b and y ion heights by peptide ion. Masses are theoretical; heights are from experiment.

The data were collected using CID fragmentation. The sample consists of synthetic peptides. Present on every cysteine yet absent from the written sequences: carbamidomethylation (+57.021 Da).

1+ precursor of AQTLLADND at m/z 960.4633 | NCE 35
301.15 = 40 <b3>
363.11 = 10 <y3>
414.23 = 150 <b4>
434.15 = 80 <y4>
527.32 = 980 <b5>
547.24 = 600 <y5>
598.36 = 960 <b6>
660.32 = 370 <y6>
713.38 = 1000 <b7>
761.37 = 710 <y7>
827.43 = 800 <b8>
889.43 = 60 <y8>

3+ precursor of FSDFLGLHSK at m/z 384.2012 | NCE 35
147.11 = 10 <y1>
186.11 = 10 <y3(2+)>
234.14 = 50 <y2>
235.11 = 180 <b2>
271.16 = 70 <y5(2+)>
327.70 = 50 <y6(2+)>
350.13 = 60 <b3>
371.20 = 60 <y3>
401.23 = 120 <y7(2+)>
458.75 = 460 <y8(2+)>
459.23 = 340 <b8(2+)>
484.29 = 40 <y4>
497.20 = 70 <b4>
502.26 = 1000 <y9(2+)>
541.31 = 250 <y5>
610.29 = 10 <b5>
654.39 = 80 <y6>
667.31 = 10 <b6>
801.46 = 10 <y7>

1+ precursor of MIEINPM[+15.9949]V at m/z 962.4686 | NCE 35
362.17 = 1000 <y3>
374.17 = 50 <b3>
476.22 = 280 <y4>
487.26 = 50 <b4>
589.30 = 100 <y5>
601.30 = 280 <b5>
698.35 = 40 <b6>
718.34 = 60 <y6>
831.43 = 20 <y7>
845.39 = 430 <b7>

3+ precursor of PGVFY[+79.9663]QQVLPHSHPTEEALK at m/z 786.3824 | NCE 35
254.15 = 90 <b3>
260.20 = 30 <y2>
331.23 = 80 <y3>
345.69 = 30 <y6(2+)>
394.21 = 20 <y7(2+)>
401.22 = 70 <b4>
460.28 = 110 <y4>
462.74 = 50 <y8(2+)>
506.26 = 80 <y9(2+)>
574.79 = 250 <y10(2+)>
589.32 = 80 <y5>
623.31 = 780 <y11(2+)>
644.25 = 220 <b5>
673.82 = 200 <b11(2+)>
679.86 = 670 <y12(2+)>
690.37 = 60 <y6>
717.33 = 130 <b12(2+)>
729.39 = 250 <y13(2+)>
772.31 = 230 <b6>
793.42 = 70 <y14(2+)>
834.39 = 30 <b14(2+)>
857.45 = 120 <y15(2+)>
884.91 = 70 <b15(2+)>
900.37 = 230 <b7>
924.48 = 210 <y8>
949.44 = 90 <b16(2+)>
978.96 = 290 <y16(2+)>
999.43 = 530 <b8>
1011.51 = 400 <y9>
1013.96 = 160 <b17(2+)>
1049.48 = 310 <b18(2+)>
1052.50 = 1000 <y17(2+)>
1102.03 = 150 <y18(2+)>
1106.02 = 390 <b19(2+)>
1112.52 = 660 <b9>
1130.54 = 240 <y19(2+)>
1148.57 = 100 <y10>
1209.57 = 40 <b10>
1245.62 = 450 <y11>
1346.63 = 40 <b11>
1358.71 = 80 <y12>
1570.72 = 20 <b13>

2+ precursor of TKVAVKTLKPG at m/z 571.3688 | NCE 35
173.09 = 240 <y2>
230.15 = 130 <b2>
258.16 = 10 <y5(2+)>
301.19 = 90 <y3>
314.21 = 30 <b6(2+)>
329.22 = 130 <b3>
371.74 = 10 <y7(2+)>
400.26 = 90 <b4>
407.26 = 10 <y8(2+)>
414.27 = 40 <y4>
456.80 = 160 <y9(2+)>
485.33 = 240 <b9(2+)>
499.32 = 220 <b5>
515.32 = 160 <y5>
520.84 = 100 <y10(2+)>
533.85 = 60 <b10(2+)>
627.42 = 110 <b6>
643.41 = 220 <y6>
728.47 = 60 <b7>
742.48 = 150 <y7>
813.52 = 360 <y8>
841.55 = 400 <b8>
912.59 = 410 <y9>
969.65 = 1000 <b9>

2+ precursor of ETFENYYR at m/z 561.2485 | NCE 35
175.12 = 80 <y1>
231.10 = 50 <b2>
338.18 = 1000 <y2>
372.67 = 50 <y5(2+)>
378.17 = 20 <b3>
446.20 = 400 <y6(2+)>
496.73 = 10 <y7(2+)>
501.25 = 590 <y3>
507.21 = 50 <b4>
615.29 = 810 <y4>
621.25 = 20 <b5>
744.33 = 400 <y5>
784.31 = 20 <b6>
891.40 = 310 <y6>
947.38 = 20 <b7>

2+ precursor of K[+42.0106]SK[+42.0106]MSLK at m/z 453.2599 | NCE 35
147.11 = 130 <y1>
239.64 = 50 <y4(2+)>
258.14 = 210 <b2>
260.20 = 120 <y2>
347.23 = 410 <y3>
428.25 = 320 <b3>
478.27 = 430 <y4>
559.29 = 150 <b4>
646.32 = 60 <b5>
648.37 = 1000 <y5>
735.41 = 550 <y6>
759.41 = 150 <b6>

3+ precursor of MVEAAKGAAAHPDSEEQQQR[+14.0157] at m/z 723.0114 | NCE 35
223.13 = 30 <y3(2+)>
231.12 = 90 <b2>
287.16 = 20 <y4(2+)>
315.67 = 10 <b6(2+)>
317.19 = 60 <y2>
351.68 = 20 <y5(2+)>
360.16 = 40 <b3>
415.22 = 10 <b9(2+)>
416.20 = 20 <y6(2+)>
431.20 = 80 <b4>
450.73 = 20 <b10(2+)>
459.72 = 20 <y7(2+)>
502.23 = 100 <b5>
519.26 = 370 <b11(2+)>
565.76 = 610 <y9(2+)>
573.31 = 100 <y4>
625.30 = 190 <b13(2+)>
630.33 = 70 <b6>
634.29 = 140 <y10(2+)>
668.82 = 110 <b14(2+)>
669.81 = 210 <y11(2+)>
687.35 = 130 <b7>
702.35 = 290 <y5>
705.32 = 600 <y12(2+)>
733.34 = 60 <b15(2+)>
740.84 = 80 <y13(2+)>
758.39 = 20 <b8>
769.35 = 1000 <y14(2+)>
797.86 = 30 <b16(2+)>
831.40 = 50 <y6>
833.40 = 440 <y15(2+)>
868.92 = 420 <y16(2+)>
900.46 = 210 <b10>
904.44 = 270 <y17(2+)>
918.43 = 200 <y7>
968.96 = 690 <y18(2+)>
1018.49 = 130 <y19(2+)>
1033.45 = 40 <y8>
1037.52 = 440 <b11>
1130.51 = 490 <y9>
1267.57 = 30 <y10>
1336.63 = 30 <b14>
1338.60 = 40 <y11>

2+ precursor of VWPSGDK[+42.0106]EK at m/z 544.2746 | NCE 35
286.15 = 410 <b2>
401.70 = 250 <y7(2+)>
494.74 = 20 <y8(2+)>
527.26 = 50 <b5>
618.31 = 10 <y5>
705.34 = 10 <y6>
802.39 = 1000 <y7>

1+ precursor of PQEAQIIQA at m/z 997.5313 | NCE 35
355.16 = 180 <b3>
426.20 = 300 <b4>
554.26 = 470 <b5>
572.34 = 40 <y5>
667.34 = 940 <b6>
772.42 = 30 <y7>
780.43 = 1000 <b7>
908.48 = 700 <b8>

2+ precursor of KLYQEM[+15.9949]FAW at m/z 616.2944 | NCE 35
205.10 = 260 <y1>
242.19 = 20 <b2>
276.13 = 80 <y2>
405.25 = 70 <b3>
423.20 = 60 <y3>
478.73 = 50 <b7(2+)>
514.25 = 180 <b8(2+)>
533.31 = 60 <b4>
570.24 = 70 <y4>
662.35 = 50 <b5>
699.28 = 60 <y5>
809.39 = 120 <b6>
827.34 = 60 <y6>
956.45 = 180 <b7>
990.40 = 40 <y7>
1027.49 = 1000 <b8>
1103.49 = 20 <y8>

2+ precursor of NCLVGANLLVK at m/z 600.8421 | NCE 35
246.18 = 40 <y2>
275.08 = 250 <b2>
329.22 = 20 <y6(2+)>
359.27 = 70 <y3>
388.16 = 510 <b3>
407.26 = 10 <y8(2+)>
463.81 = 20 <y9(2+)>
472.35 = 60 <y4>
487.23 = 550 <b4>
544.25 = 150 <b5>
586.39 = 150 <y5>
615.29 = 30 <b6>
657.43 = 90 <y6>
714.45 = 1000 <y7>
729.33 = 30 <b7>
813.52 = 690 <y8>
842.42 = 40 <b8>
926.60 = 400 <y9>
955.50 = 70 <b9>
1054.57 = 110 <b10>

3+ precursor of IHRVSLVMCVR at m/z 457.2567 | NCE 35
175.12 = 40 <y1>
204.13 = 20 <b3(2+)>
251.15 = 80 <b2>
253.66 = 20 <b4(2+)>
274.19 = 70 <y2>
283.13 = 150 <y4(2+)>
297.18 = 110 <b5(2+)>
332.67 = 160 <y5(2+)>
353.72 = 390 <b6(2+)>
389.21 = 240 <y6(2+)>
403.26 = 910 <b7(2+)>
407.25 = 40 <b3>
432.73 = 40 <y7(2+)>
434.22 = 440 <y3>
468.78 = 110 <b8(2+)>
506.32 = 30 <b4>
548.79 = 60 <b9(2+)>
560.31 = 540 <y9(2+)>
565.26 = 1000 <y4>
593.35 = 130 <b5>
598.33 = 30 <b10(2+)>
628.84 = 450 <y10(2+)>
664.33 = 270 <y5>
706.44 = 280 <b6>
777.41 = 40 <y6>
805.50 = 120 <b7>
864.44 = 20 <y7>